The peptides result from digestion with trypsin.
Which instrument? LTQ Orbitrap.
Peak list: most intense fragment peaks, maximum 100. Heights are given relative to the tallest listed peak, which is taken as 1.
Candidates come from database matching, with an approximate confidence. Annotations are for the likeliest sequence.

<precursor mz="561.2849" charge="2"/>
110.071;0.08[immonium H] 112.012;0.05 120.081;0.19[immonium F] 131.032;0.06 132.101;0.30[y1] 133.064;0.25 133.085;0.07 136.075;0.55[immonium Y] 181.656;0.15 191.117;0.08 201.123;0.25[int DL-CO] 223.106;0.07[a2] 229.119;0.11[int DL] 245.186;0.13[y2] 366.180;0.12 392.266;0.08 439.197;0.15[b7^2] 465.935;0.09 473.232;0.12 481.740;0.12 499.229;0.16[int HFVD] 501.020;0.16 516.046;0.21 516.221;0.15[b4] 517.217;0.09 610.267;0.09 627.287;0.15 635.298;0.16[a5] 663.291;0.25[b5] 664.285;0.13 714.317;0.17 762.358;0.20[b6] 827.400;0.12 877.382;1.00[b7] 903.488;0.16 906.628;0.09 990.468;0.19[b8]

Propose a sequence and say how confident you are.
{"YSQHFVDLL": 0.98}

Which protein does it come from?
ABC transporter F family member 4 (ABCF4, Q9M1H3), residues 565 to 573 (shared; other genes: 1).

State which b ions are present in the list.
b4, b5, b6, b7 and b8.

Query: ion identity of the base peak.
m/z: 877.382 | Ion: b7 | Description: the first 7 residues (YSQHFVD), charge 1+

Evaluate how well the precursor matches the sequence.
That is an error of -0.1 ppm, since the calculated m/z is 561.2849.